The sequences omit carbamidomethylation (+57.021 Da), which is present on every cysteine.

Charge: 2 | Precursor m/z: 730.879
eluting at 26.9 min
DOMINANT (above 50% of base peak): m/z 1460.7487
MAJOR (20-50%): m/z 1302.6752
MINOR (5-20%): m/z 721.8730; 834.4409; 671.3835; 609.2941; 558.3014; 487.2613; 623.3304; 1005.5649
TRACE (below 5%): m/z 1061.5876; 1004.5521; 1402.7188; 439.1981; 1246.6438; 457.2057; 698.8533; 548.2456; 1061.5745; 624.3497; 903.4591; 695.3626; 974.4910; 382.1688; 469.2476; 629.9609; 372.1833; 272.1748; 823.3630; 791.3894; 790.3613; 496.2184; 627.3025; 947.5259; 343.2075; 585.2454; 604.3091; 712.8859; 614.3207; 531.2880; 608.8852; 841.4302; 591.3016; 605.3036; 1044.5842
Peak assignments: 272.1748 is y2 +PR, 343.2075 is y3 +A, 487.2613 is y5 +GS, 558.3014 is y6 +A, 671.3835 is y7 +I, 834.4409 is y8 +Y, 947.5259 is y9 +L, 1004.5521 is y10 +G, 1061.5745 is y11 +G, 531.2880 is y11^2, 623.3304 is y13^2 +PS, 1302.6752 is y14 +G, 457.2057 is b6, 627.3025 is b8 +GL, 790.3613 is b9 +Y, 903.4591 is b10 +I, 974.4910 is b11 +A, 469.2476 is y5-H2O, 614.3207 is y13-H2O^2, 382.1688 is b5-H2O, 439.1981 is b6-H2O, 496.2184 is b7-H2O, 609.2941 is b8-H2O, 721.8730 is precursor-H2O^2, 1460.7487 is precursor
Interpretation: GTGPSGGLYIAGSAPR
Match confidence: 99%
Calculated mass: 1459.7419 Da; Share of listed intensity explained: 84%; Protein: OAR protein (CCNA_00776, A0A0H3C5J4); Location: 178-193; Taxon: Caulobacter vibrioides; Neutral mass: 1459.743 Da

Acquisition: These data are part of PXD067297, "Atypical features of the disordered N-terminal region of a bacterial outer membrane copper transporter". Sample: Caulobacter vibrioides NA1000. Sample details: strain: NA1000; medium: PYE. Digest: trypsin. Instrument used: timsTOF Pro.